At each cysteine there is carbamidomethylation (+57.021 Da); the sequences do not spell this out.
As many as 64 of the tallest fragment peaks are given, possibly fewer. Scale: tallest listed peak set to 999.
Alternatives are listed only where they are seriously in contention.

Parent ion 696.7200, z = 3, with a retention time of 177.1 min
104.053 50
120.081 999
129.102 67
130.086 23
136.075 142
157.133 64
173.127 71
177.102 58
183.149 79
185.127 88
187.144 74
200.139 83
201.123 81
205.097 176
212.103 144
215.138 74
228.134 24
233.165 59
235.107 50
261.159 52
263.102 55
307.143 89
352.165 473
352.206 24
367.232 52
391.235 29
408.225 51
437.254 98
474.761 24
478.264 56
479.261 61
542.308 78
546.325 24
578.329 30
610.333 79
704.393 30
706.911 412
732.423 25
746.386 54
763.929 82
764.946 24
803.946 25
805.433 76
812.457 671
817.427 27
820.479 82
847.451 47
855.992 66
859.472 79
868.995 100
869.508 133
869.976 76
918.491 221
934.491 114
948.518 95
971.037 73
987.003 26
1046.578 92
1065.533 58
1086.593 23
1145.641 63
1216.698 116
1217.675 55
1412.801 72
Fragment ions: 120.081: imm F; 129.102: y1-H2O+; 130.086: y1-NH3+; 177.102: a2+; 187.144: internal LT-CO; 205.097: b2+; 212.103: internal PN; 215.138: internal LT; 233.165: internal FL-CO; 261.159: internal FL; 352.165: b3+; 367.232: internal PVAV; 391.235: y3+; 408.225: internal PNPV; 478.264: y4+; 479.261: internal PNPVA; 578.329: internal PNPVAV; 706.911: y13++; 732.423: b14-H2O++; 763.929: y14++; 803.946: y15-NH3++; 812.457: y15++; 868.995: y16++; 918.491: y8+; 971.037: y18++; 1046.578: y9+; 1145.641: y10+; 1216.698: y11+; 1412.801: y13+
Rank 1: FGFLPNPVAVKPLTESPFK, 99%
Mods: none; Share of listed intensity explained: 66%; Cleavages seen: 12 of 18; Source protein: Nuclear pore complex protein Nup98-Nup96 (NUP98, P52948); Residues: 1177-1195; Organism: Homo sapiens; Order taken from the database: P7-V8, P12-E15, P17-K19

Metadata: organism=Homo sapiens. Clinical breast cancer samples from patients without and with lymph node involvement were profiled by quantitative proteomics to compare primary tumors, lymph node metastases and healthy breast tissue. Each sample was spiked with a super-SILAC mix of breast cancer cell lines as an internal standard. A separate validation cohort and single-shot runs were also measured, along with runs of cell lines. Fragmentation method: HCD.